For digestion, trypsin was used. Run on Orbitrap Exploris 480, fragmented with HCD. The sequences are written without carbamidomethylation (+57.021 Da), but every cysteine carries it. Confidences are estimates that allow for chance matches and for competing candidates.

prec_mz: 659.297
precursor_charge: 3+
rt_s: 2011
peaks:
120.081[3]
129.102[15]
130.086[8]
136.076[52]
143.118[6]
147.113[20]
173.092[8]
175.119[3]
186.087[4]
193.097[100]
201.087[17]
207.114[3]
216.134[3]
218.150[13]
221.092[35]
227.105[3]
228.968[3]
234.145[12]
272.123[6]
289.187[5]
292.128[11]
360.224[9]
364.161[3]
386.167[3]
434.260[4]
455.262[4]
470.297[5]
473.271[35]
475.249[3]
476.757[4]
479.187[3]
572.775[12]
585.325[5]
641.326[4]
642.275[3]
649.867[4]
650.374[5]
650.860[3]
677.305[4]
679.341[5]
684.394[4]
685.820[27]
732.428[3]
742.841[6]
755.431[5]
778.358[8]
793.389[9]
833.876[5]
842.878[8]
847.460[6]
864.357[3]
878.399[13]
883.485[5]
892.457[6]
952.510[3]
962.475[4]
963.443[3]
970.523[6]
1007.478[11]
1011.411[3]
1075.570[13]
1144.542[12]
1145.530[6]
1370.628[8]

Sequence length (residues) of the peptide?
Peptide length = 19 residues.

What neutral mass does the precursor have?
Applying (m/z − 1.00728) × 3 yields 1974.869 Da.

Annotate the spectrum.
147.113 → y1
218.150 → y2
289.187 → y3
360.224 → y4
475.249 → y5
679.341 → y7
793.389 → y8
892.457 → y9
1007.478 → y10
1144.542 → y11
572.775 → y11^2
1370.628 → y13
685.820 → y13^2
742.841 → y14^2
778.358 → y15^2
842.878 → y16^2
878.399 → y17^2
221.092 → b2
292.128 → b3
129.102 → y1-H2O
130.086 → y1-NH3
677.305 → y13-NH3^2
833.876 → y16-H2O^2
193.097 → a2
173.092 → int(AE-CO)
186.087 → int(AN)
201.087 → int(AE)
272.123 → int(AEA)
364.161 → int(PEH)
386.167 → int(AEAN)
479.187 → int(PEHD)
120.081 → imm(F)
136.076 → imm(Y)

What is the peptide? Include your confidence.
1. GYAEANPEHDVNGFDAAAK (secure)

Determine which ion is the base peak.
m/z: 193.097 | Ion: a2 | Description: the first 2 residues (GY), charge 1+, minus CO

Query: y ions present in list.
y1, y2, y3, y4, y5, y7, y8, y9, y10, y11, y13, y14, y15, y16 and y17.